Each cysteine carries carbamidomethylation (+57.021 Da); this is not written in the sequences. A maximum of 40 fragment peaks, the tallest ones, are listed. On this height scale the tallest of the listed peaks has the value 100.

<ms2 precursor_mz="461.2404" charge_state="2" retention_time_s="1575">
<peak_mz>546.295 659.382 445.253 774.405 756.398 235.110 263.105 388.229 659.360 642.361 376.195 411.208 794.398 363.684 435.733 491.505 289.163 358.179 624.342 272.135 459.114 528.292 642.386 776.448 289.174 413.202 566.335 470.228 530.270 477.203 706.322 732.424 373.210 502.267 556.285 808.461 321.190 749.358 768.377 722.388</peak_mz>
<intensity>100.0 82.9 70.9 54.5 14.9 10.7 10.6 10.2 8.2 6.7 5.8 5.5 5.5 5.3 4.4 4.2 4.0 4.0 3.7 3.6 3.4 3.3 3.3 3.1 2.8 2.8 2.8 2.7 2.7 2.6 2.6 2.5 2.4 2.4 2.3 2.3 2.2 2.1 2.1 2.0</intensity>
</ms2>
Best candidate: FDLTGVNR [almost certain, 99%]
Precursor mass error: -5.8 ppm
Intensity explained: 81%
Bonds covered: 6 of 7
Source protein: ABC transporter permease protein (CCNA_02403, A0A0H3CC01)
Protein positions: 48-55
Interpreted peaks:
235.110	a2
263.105	b2
272.135	y2-NH3
289.163	y2
321.190	y6-H2O 2+
358.179	b3-H2O
388.229	y3
445.253	y4
528.292	y5-H2O
546.295	y5
642.361	y6-NH3
659.382	y6
756.398	y7-H2O
774.405	y7

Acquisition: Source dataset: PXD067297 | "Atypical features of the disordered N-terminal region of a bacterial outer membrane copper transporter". The biological material was derived from Caulobacter vibrioides NA1000. Sample details: strain: NA1000; medium: PYE. The proteins were cleaved with trypsin. Tandem mass spectra were obtained on timsTOF Pro.